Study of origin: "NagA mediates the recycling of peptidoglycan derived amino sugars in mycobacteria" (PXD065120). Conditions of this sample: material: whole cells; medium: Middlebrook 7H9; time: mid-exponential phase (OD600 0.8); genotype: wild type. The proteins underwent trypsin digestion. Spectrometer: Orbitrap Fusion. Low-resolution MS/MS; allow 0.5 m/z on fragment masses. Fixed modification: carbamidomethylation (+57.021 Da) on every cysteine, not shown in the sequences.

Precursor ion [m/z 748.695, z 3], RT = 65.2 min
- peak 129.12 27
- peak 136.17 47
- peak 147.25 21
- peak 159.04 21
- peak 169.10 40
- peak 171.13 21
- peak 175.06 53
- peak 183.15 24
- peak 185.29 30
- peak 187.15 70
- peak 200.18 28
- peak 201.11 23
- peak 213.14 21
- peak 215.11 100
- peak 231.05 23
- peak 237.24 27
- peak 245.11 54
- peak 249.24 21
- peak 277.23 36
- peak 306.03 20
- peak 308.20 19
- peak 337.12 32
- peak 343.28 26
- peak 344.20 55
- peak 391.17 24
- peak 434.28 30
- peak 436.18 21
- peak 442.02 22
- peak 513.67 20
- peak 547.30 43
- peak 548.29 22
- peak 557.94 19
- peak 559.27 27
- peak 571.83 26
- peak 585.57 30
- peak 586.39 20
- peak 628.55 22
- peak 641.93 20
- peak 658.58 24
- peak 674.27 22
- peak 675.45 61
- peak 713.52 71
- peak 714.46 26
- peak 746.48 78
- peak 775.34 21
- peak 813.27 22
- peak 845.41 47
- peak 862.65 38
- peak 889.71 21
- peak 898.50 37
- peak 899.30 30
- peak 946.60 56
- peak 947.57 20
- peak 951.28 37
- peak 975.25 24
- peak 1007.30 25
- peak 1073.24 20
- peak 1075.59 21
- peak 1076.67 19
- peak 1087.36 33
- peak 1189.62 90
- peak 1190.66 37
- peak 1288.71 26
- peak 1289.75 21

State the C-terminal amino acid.
Arginine, symbol R.

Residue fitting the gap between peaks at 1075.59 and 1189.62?
gap=114.03; residue=asparagine (N); residue mass=114.04

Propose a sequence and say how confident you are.
1. VDEFEAQHVNETVAQLQMR | very high, 99%

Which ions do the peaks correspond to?
175.06: y1
434.28: y3
547.30: y4
675.45: y5
746.48: y6
845.41: y7
946.60: y8
1075.59: y9
1189.62: y10
1288.71: y11
713.52: y12 2+
813.27: y14 2+
951.28: y16 2+
1073.24: y18 2+
215.11: b2
344.20: b3
187.15: a2
585.57: b10 2+ or y15 3+
947.57: y8 isotope
1190.66: y10 isotope
1289.75: y11 isotope